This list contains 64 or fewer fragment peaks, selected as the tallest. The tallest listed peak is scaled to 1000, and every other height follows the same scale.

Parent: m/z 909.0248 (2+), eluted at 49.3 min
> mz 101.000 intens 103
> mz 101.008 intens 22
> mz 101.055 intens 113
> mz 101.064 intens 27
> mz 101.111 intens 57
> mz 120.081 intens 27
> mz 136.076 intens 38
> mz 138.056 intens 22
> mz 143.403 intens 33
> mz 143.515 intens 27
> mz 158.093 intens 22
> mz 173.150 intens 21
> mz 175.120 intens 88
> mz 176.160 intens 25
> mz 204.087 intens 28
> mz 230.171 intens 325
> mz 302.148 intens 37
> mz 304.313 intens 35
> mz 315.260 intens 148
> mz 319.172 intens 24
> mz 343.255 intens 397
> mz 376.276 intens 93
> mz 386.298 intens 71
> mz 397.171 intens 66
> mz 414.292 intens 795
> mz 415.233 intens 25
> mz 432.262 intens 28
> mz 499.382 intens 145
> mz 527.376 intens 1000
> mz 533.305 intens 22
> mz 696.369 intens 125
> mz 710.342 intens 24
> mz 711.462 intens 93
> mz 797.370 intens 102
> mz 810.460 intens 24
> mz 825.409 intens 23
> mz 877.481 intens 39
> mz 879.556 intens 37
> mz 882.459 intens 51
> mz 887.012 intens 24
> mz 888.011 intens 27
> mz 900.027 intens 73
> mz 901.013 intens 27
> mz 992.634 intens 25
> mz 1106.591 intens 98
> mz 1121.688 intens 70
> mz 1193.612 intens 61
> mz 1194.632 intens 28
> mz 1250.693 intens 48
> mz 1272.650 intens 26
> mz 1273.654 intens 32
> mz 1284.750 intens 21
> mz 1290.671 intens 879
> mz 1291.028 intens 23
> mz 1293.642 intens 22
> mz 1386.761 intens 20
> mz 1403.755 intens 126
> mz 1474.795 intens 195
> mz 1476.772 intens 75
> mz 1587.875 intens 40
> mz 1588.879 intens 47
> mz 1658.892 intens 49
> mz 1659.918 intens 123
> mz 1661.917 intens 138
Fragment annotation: immonium Y at 136.076 | y1-NH3 at 158.093 | y1 at 175.120 | intact tag at 230.171 | y3-NH3 at 302.148 | a1 at 315.260 | y3 at 319.172 | b1 at 343.255 | a2 at 386.298 | b2 at 414.292 | y4-NH3 at 415.233 | y4 at 432.262 | a3 at 499.382 | b3 at 527.376 | y5 at 533.305 | y6 at 696.369 | b5 at 711.462 | y7 at 825.409 | b7 at 879.556 | precursor-H2O++ at 900.027 | b8 at 992.634 | y10 at 1106.591 | b9 at 1121.688 | y11 at 1193.612 | y12-H2O at 1272.650 | y12-NH3 at 1273.654 | b10 at 1284.750 | y12 at 1290.671 | y13 at 1403.755 | y14 at 1474.795
ID: [TMT6plex]-LALPSPALEYTLGSR
Assignment confidence: very high, 99%
Lower-ranked matches: -
Molecular formula: C80[13C]4H138N19[15N]O24; Precursor mass error: +2.9 ppm; Matched intensity: 76%; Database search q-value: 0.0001; Measured neutral mass: 1816.035 Da; Order not shown by the fragments: P6-A7, G13-S14

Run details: The sample under study is from Rattus norvegicus. Experimental condition: material: adenohypophysis; multiplexed conditions: negative control and GnRH (gonadorelin) treated. The digestion used trypsin. Data were collected with HCD fragmentation on Q Exactive HF.